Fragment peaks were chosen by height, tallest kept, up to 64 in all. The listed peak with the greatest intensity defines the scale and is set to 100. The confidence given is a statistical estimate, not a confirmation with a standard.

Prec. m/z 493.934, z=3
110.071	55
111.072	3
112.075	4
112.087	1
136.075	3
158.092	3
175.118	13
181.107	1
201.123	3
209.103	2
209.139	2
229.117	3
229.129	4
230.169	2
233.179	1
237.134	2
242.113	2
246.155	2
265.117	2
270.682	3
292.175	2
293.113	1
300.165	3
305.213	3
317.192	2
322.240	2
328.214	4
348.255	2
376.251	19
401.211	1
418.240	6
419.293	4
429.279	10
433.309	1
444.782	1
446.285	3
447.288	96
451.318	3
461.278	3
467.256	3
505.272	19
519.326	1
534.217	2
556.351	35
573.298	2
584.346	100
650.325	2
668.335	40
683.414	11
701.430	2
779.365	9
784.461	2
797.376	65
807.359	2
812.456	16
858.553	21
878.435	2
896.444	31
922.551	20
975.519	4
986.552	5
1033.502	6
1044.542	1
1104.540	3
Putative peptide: [TMTpro]-AAHVEYSTAAR, very strong, 99%
Backbone bonds with an ion: 10 of 10; Source protein: Elongation factor Tu, mitochondrial (Tufm, Q8BFR5); Position in protein: 110-120; Organism: Mus musculus; Precursor neutral mass: 1478.780 Da
Peaks accounted for:
  584.346 b3
  447.288 b2
  797.376 y7
  110.071 H immonium
  668.335 y6
  556.351 a3
  896.444 y8
  376.251 b1
  505.272 y5
  812.456 b5
  175.118 y1
  683.414 b4
  429.279 b2-H2O
  779.365 y7-H2O
  418.240 y4
  1033.502 y9
  229.129 y2-NH3
  419.293 a2
  975.519 b6
  201.123 int VE-CO
  305.213 cleaved tag
  158.092 y1-NH3
  300.165 y3-NH3
  229.117 int VE
  136.075 Y immonium
  1104.540 y10
  317.192 y3
  348.255 a1
  209.103 int AH
  650.325 y6-H2O
  784.461 a5
  246.155 y2
  237.134 int HV
  209.139 int HV-CO
  878.435 y8-H2O
  573.298 b8-H2O 2+
  265.117 int EY-CO
  401.211 y4-NH3
  181.107 int AH-CO
  293.113 int EY
  1044.542 b7-H2O
  112.087 R-NH3 immonium

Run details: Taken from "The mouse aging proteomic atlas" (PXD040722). Material from Mus musculus was analysed. Sample details: strain: C57BL/6J; genotype: wild type; mixed in run: ages 6, 15, 24 and 30 months. Proteins were digested with trypsin. Acquisition was done on Orbitrap Fusion Lumos.